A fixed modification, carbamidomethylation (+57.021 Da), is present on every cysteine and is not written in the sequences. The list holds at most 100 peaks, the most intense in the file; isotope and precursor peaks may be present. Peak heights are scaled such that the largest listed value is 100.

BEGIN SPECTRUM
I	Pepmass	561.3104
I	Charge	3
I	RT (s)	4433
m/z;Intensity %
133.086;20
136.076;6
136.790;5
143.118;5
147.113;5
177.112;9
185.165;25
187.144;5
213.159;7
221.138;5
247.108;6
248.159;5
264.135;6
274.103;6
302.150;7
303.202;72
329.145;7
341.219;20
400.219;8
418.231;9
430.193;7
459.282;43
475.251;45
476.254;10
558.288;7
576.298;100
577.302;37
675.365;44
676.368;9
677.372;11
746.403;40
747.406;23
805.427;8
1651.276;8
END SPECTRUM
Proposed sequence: VIQYFATIAVTGDK(+27.99)K
P(correct): 90%
Elemental formula: C78H124N18O23
Matched intensity: 79%
Bond coverage: 9 of 14
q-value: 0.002
Neutral mass: 1680.909 Da
Residues the ladder does not order: V1-I2, Y4-I8
Explained peaks:
  147.113 y1
  303.202 y2
  418.231 y3
  475.251 y4
  576.298 y5
  675.365 y6
  746.403 y7
  213.159 b2
  341.219 b3
  400.219 y3-H2O
  558.288 y5-H2O
  805.427 b7-H2O
  185.165 a2
  274.103 internal TGD
  329.145 internal GDK(+27.99)
  430.193 internal TGDK(+27.99)
  136.076 imm. Y
  476.254 y4 isotope
  577.302 y5 isotope
  676.368 y6 isotope
  747.406 y7 isotope

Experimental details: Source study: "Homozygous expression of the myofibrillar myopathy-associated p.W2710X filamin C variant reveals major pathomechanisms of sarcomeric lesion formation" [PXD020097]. The biological source of the sample is Mus musculus. Experimental condition: material: soleus muscle fiber sarcoplasm, laser-microdissected; extract: tryptic digest. Enzymatic digestion was performed using trypsin. Mass spectrometer used: Q Exactive.